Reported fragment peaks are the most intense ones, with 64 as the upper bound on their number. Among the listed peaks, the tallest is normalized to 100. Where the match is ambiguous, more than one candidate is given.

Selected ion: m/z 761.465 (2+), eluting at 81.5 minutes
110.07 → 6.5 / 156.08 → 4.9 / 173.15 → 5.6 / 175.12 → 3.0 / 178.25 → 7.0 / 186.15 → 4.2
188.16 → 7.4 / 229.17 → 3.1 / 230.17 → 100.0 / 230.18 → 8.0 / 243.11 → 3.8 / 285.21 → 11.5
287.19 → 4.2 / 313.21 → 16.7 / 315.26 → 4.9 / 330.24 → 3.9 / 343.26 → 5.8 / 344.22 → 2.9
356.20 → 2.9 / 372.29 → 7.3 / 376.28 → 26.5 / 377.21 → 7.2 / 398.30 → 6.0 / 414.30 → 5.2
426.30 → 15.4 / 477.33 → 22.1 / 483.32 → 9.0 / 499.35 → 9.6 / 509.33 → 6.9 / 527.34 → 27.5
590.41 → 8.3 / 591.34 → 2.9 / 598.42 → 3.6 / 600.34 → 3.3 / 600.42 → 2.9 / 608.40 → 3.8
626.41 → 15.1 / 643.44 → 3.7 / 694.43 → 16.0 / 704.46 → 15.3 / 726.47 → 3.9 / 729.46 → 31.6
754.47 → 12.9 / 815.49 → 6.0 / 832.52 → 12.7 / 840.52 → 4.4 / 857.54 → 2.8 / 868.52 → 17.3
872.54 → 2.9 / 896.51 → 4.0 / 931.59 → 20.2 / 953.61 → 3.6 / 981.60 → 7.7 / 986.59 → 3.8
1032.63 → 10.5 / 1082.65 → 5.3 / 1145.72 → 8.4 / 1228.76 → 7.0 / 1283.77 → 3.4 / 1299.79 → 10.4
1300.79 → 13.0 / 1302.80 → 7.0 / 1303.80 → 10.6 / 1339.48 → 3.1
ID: (tmt)-M(ox)LTVQNLTK(tmt) - 0.99
Modifications: a TMT 6/10/11-plex tag on the N-terminus, oxidation on M1 and a TMT 6/10/11-plex tag on K9; Formula: C61[13C]8H122N14[15N]2O19S; Monoisotopic mass: 1520.9002 Da; Share of listed intensity explained: 59%; Source protein: ABC transporter related (Dhaf_2830, B8FXD5); Protein positions: 1-9; Observed mass: 1520.915 Da
Assignments: 230.17 is whole tag, 729.46 is parent-CH4SO²⁺, 527.34 is b3-CH4SO, 376.28 is y1, 477.33 is y2, 931.59 is y6, 868.52 is b6-CH4SO, 426.30 is b2-CH4SO, 704.46 is y4, 626.41 is b4-CH4SO, 754.47 is b5-CH4SO, 832.52 is y5, 1032.63 is y7, 1145.72 is y8, 590.41 is y3, 981.60 is b7-CH4SO, 377.21 is b1, 815.49 is y5-NH3, 1082.65 is b8-CH4SO, 356.20 is internal-QNL, 591.34 is b3, 344.22 is y4-NH3²⁺

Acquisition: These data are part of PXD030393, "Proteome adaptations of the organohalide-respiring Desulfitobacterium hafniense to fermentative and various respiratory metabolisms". Species sampled: Desulfitobacterium hafniense DCB-2. Experimental condition: strain: DCB-2; material: cells; extract: OFF-Gel peptide fraction; fraction: 12. Proteins were proteolysed with trypsin. The measurements used Orbitrap Fusion Lumos as the mass spectrometer and HCD for fragmentation.